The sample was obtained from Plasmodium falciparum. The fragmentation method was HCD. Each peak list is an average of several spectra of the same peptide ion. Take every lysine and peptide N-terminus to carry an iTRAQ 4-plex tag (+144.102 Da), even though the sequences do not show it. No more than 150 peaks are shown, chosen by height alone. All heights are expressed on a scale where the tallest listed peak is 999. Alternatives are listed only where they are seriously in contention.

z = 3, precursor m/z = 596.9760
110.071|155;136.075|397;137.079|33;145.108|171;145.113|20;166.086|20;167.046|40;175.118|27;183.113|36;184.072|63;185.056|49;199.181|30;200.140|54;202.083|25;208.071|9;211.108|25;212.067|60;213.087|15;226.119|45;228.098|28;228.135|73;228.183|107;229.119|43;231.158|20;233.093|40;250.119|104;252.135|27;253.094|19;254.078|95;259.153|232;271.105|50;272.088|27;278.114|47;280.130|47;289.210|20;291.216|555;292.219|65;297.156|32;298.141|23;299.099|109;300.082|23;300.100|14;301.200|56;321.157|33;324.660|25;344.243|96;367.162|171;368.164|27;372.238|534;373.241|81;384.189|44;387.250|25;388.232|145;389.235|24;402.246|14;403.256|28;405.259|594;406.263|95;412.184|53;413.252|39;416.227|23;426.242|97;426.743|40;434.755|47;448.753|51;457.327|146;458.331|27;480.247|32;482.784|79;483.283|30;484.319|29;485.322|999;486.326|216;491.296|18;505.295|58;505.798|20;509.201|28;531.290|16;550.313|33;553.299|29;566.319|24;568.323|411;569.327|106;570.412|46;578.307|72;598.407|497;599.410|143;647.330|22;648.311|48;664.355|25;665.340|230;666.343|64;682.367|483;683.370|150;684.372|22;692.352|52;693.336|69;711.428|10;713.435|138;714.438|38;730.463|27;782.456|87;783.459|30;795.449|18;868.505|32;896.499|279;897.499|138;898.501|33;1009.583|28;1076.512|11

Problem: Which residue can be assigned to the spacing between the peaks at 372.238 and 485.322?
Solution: The gap comes to 113.084. The residue that fits is leucine or isoleucine (L/I), residue mass 113.084.

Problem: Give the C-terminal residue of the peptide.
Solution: The residue is lysine (K).

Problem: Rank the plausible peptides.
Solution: NILIDS[Phospho]NINYNK [99%]

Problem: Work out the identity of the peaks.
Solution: 136.075 Imm-Y, 137.079 Imm-Y isotope, 145.108 tag ion, 200.140 int NI-CO, 228.135 int NI, 229.119 int ID, 231.158 a1, 250.119 int NY-CO, 259.153 b1, 278.114 int NY, 291.216 y1, 292.219 y1 isotope, 344.243 a2, 372.238 b2, 373.241 b2 isotope, 387.250 y2-H2O, 388.232 y2-NH3, 389.235 y2-NH3 isotope, 405.259 y2, 406.263 y2 isotope, 457.327 a3, 458.331 a3 isotope, 485.322 b3, 486.326 b3 isotope, 509.201 int LIDS[Phospho], 550.313 y3-H2O, 568.323 y3, 569.327 y3 isotope, 664.355 y4-H2O, 665.340 y4-NH3, 666.343 y4-NH3 isotope, 682.367 y4, 683.370 y4 isotope, 684.372 y4 2nd isotope, 713.435 b5, 714.438 b5 isotope, 782.456 b6-H3PO4, 783.459 b6-H3PO4 isotope, 795.449 y5, 896.499 b7-H3PO4, 897.499 b7-H3PO4 isotope, 898.501 b7-H3PO4 2nd isotope, 1009.583 b8-H3PO4

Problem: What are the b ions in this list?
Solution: b1, b2, b3 and b5.

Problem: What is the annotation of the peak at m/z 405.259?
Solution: m/z 405.259 represents y2, namely the last 2 residues (NK), charge 1+.

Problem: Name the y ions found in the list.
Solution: y1, y2, y3, y4 and y5.